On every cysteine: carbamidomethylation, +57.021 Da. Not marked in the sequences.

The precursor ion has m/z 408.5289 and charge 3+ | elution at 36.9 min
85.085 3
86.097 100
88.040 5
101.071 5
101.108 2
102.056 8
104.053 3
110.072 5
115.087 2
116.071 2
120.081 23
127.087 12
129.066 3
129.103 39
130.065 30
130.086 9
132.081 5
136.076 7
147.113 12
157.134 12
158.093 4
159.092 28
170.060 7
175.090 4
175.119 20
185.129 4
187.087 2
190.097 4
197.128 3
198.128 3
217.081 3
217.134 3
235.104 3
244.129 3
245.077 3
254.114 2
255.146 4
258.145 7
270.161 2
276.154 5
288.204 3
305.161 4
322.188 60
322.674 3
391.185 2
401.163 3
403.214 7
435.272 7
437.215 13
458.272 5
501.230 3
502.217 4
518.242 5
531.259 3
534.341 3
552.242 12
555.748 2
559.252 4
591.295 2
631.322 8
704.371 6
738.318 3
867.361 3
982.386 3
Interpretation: IKDEWDDFR
Certainty: 99%
Runners-up: none in contention
Molecular formula: C55H78N14O18; Monoisotopic mass: 1222.5619 Da; Precursor mass error: +2.5 ppm; Explained intensity: 53%; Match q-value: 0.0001; Observed mass: 1222.565 Da; Stretches of unproven order: none
Peak assignments:
86.097 → L/I immonium
88.040 → D immonium
101.108 → K immonium
102.056 → E immonium
120.081 → F immonium
158.093 → y1-NH3
159.092 → W immonium
175.119 → y1
217.081 → int(DE-CO)
244.129 → int(KD)
245.077 → int(DE)
305.161 → y2-NH3
322.188 → y2
437.215 → y3
552.242 → y4
555.748 → y8^2
559.252 → int(KDEW)
738.318 → y5
867.361 → y6
982.386 → y7

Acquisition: Proteins were cut into peptides with trypsin. Tandem mass spectra were obtained by HCD.